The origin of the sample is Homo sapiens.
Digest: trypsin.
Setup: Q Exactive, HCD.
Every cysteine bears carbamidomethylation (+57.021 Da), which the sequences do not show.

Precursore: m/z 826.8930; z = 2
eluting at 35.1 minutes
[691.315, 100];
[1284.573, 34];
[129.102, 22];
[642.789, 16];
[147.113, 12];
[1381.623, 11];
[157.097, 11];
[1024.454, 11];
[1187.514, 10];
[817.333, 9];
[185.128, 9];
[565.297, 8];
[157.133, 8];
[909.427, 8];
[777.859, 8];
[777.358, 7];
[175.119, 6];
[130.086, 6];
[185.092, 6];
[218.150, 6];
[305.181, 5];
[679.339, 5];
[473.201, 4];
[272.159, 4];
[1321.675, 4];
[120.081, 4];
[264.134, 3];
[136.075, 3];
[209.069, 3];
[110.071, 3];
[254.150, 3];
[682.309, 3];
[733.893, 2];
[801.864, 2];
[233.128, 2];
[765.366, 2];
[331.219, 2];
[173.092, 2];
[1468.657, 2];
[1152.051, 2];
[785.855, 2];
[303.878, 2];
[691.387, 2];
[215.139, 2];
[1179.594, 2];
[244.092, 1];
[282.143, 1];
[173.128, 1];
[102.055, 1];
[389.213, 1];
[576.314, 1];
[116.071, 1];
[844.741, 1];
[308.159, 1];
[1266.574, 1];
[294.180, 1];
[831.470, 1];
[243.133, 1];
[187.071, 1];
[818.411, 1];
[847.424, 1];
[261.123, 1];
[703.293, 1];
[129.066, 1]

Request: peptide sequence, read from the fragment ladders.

Taking the precursor at m/z 826.8930 with its charge of 2+, we get a neutral mass of 1651.771 Da.

y series read C-terminus first; origin at water plus a proton (19.018):
y1 147.113: +128.095 = K
y2 218.150: +71.037 = A
y3 305.181: +87.031 = S
y5 565.297: +260.116 = maybe L/I + M(+15.99), or P + Y; order not shown
y6 679.339: +114.042 = N
y8 909.427: +230.088 = maybe E + T; order not shown
y9 1024.454: +115.027 = D
y10 1187.514: +163.060 = Y
y11 1284.573: +97.059 = P
y12 1381.623: +97.050 = P
y13 1468.657: +87.034 = S
From the final y ion to the full peptide (MH+): 184.12 = maybe A + L/I; order not shown

With a proton (1.007) as the starting point, the b ladder from the N-terminus reads:
b2 185.128: +184.121 = maybe A + L/I; order not shown
b3 272.159: +87.031 = S

Result: <184.121>SPPYD<230.088>N<260.116>SAK, incomplete where a mass is shown.

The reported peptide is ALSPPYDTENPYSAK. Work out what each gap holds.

184.121 Da is AL, whose residues add up to 184.121.
230.088 Da is TE, whose residues add up to 230.090.
260.116 Da is PY, whose residues add up to 260.116.
The whole peptide comes to 1651.773 Da, against 1651.771 measured.

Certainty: 99%
Peak identities:
y1 147.113
y2 218.150
y3 305.181
y5 565.297
y6 679.339
y8 909.427
y9 1024.454
y10 1187.514
y11 1284.573
y11++ 642.789
y12 1381.623
y12++ 691.315
y13 1468.657
b2 185.128
b3 272.159
y1-H2O 129.102
y1-NH3 130.086
y12-H2O++ 682.309
b3-H2O 254.150
a2 157.133
SP-CO internal 157.097
SP internal 185.092
PY-CO internal 233.128
EN internal 244.092
PY internal 261.123
SPP-H2O internal 264.134
SPP internal 282.143
PPYD internal 473.201
PPYDTE internal 703.293
immonium E 102.055
immonium Y 136.075